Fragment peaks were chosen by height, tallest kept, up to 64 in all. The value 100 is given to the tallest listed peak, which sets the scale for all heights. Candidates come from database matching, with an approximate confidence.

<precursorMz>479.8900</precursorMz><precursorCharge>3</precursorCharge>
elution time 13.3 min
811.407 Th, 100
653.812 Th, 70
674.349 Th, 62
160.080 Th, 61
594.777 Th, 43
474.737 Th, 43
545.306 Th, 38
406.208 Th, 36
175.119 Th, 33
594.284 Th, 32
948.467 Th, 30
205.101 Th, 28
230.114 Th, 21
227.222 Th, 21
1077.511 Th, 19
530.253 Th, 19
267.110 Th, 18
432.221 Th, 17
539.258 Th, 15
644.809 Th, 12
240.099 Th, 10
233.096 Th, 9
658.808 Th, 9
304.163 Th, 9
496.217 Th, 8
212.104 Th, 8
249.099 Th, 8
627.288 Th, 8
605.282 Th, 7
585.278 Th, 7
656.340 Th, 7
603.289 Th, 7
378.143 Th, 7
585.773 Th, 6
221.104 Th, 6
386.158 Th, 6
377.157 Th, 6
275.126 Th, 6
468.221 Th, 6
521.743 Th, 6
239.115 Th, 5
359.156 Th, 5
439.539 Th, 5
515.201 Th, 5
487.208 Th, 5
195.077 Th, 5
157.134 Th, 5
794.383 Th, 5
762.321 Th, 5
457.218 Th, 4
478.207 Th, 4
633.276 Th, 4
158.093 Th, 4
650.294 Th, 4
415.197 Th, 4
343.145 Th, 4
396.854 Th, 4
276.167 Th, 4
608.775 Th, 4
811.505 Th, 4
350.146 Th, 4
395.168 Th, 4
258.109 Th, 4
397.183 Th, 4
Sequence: MTQEHHELQER
Chance of being right: 99%
Mods: none
Theoretical neutral mass: 1436.6467 Da
Error: +1.0 ppm
Intensity explained: 77%
Source protein: Cingulin-like 1 (cgnl1, F1R1I5)
Observed mass: 1436.648 Da
Peak identities:
| m/z | ion |
|---|---|
| 175.119 | y1 |
| 304.163 | y2 |
| 432.221 | y3 |
| 545.306 | y4 |
| 674.349 | y5 |
| 811.407 | y6 |
| 406.208 | y6^2 |
| 948.467 | y7 |
| 474.737 | y7^2 |
| 1077.511 | y8 |
| 539.258 | y8^2 |
| 603.289 | y9^2 |
| 653.812 | y10^2 |
| 233.096 | b2 |
| 158.093 | y1-NH3 |
| 415.197 | y3-NH3 |
| 656.340 | y5-H2O |
| 794.383 | y6-NH3 |
| 530.253 | y8-H2O^2 |
| 594.284 | y9-H2O^2 |
| 594.777 | y9-NH3^2 |
| 644.809 | y10-H2O^2 |
| 343.145 | b3-H2O |
| 205.101 | a2 |
| 212.104 | int TQ-H2O |
| 230.114 | int TQ |
| 239.115 | int EH-CO |
| 240.099 | int QE-H2O |
| 249.099 | int EH-H2O |
| 258.109 | int QE |
| 267.110 | int EH |
| 275.126 | int HH |
| 359.156 | int TQE |
| 377.157 | int QEH-H2O |
| 395.168 | int QEH |
| 496.217 | int TQEH |

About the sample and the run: The sample material stems from Danio rerio. The study asks how the germline-specific cap-binding protein eIF4E1b stores and represses maternal mRNAs in zebrafish. Interaction partners were identified by anti-GFP immunoprecipitation with mass spectrometry from oocytes and embryos expressing GFP-tagged eIF4E1b or eIF4E1c, with wild-type lysates as bead controls. TMT proteomics of embryo stages and proteomics of mutant gonads were also performed. Digestion enzyme: trypsin. Fragmented by HCD.